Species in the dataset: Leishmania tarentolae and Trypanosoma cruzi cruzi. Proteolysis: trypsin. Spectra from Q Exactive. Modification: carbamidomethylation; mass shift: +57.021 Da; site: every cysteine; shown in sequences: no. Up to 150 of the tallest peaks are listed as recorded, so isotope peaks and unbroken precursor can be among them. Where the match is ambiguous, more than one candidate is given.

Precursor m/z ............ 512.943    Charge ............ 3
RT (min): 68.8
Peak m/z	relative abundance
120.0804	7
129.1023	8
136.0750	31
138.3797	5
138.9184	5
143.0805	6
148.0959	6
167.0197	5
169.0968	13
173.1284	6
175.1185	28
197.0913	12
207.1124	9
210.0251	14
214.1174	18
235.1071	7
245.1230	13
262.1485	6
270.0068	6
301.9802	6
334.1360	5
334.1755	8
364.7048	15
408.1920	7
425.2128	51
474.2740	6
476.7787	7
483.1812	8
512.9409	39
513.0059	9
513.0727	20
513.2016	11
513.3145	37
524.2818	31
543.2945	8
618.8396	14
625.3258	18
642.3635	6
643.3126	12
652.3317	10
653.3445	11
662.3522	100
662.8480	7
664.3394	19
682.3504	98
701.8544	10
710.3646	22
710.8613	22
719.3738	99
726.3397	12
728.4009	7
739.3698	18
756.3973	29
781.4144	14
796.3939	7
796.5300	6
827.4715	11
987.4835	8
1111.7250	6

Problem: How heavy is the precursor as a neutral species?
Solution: Neutral mass: 1535.807 Da; formula: (m/z − 1.00728) × 3.

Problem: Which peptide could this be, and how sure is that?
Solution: VNSGRELVGTVYSR, probability 99%

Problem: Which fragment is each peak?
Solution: 175.12 is y(1), 262.15 is y(2), 425.21 is y(3), 524.28 is y(4), 625.33 is y(5), 682.35 is y(6), 781.41 is y(7), 618.84 is y(11)++, 662.35 is y(12)++, 719.37 is y(13)++, 214.12 is b(2), 643.31 is b(6), 756.40 is b(7), 245.12 is y(2)-NH3, 664.34 is y(6)-H2O, 653.34 is y(12)-H2O++, 710.36 is y(13)-H2O++, 197.09 is b(2)-NH3, 739.37 is b(7)-NH3, 728.40 is a(7), 512.94 is parent+++, 136.08 is imm(Y), 662.85 is y(12)++ isotope, 710.86 is y(13)-H2O++ isotope

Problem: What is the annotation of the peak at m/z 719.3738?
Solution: m/z 719.3738 is y(13)++: the last 13 residues (NSGRELVGTVYSR), charge 2+.